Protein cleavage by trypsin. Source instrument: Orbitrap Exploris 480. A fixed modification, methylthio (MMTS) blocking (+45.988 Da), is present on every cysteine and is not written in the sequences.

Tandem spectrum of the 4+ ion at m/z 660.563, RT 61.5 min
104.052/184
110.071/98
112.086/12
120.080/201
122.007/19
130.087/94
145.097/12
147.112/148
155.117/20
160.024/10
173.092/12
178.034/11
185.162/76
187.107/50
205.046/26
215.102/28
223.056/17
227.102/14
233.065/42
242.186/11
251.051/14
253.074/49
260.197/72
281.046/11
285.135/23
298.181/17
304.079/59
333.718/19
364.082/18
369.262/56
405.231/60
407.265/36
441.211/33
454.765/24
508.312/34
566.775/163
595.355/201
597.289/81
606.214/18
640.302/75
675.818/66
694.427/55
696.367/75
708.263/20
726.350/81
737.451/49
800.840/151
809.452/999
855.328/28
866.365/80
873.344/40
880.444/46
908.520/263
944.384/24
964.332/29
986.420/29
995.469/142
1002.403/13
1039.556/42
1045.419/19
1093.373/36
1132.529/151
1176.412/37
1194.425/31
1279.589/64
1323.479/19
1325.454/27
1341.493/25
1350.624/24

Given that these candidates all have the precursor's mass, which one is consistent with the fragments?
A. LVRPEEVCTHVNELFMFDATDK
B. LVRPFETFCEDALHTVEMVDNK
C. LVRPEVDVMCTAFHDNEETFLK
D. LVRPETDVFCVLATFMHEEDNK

C.

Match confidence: 0.99
Explained peaks:
ion	m/z
y1	147.112
y2	260.197
y3	407.265
y4	508.312
y7	880.444
y8	995.469
y9	1132.529
y9++	566.775
y10	1279.589
y10++	640.302
y11	1350.624
y11++	675.818
y12++	726.350
y13++	800.840
y14++	866.365
b3	369.262
b5	595.355
b5++	298.181
b6	694.427
b7	809.452
b7++	405.231
b8	908.520
b8++	454.765
b9	1039.556
y1-NH3	130.087
y2-H2O	242.186
a2	185.162
int TA-CO	145.097
int TA	173.092
int VD-CO	187.107
int VD	215.102
int CT-CO	223.056
int PE	227.102
int CT	251.051
int MC	281.046
int FH	285.135
Imm-M	104.052
Imm-H	110.071
Imm-R-NH3	112.086
Imm-F	120.080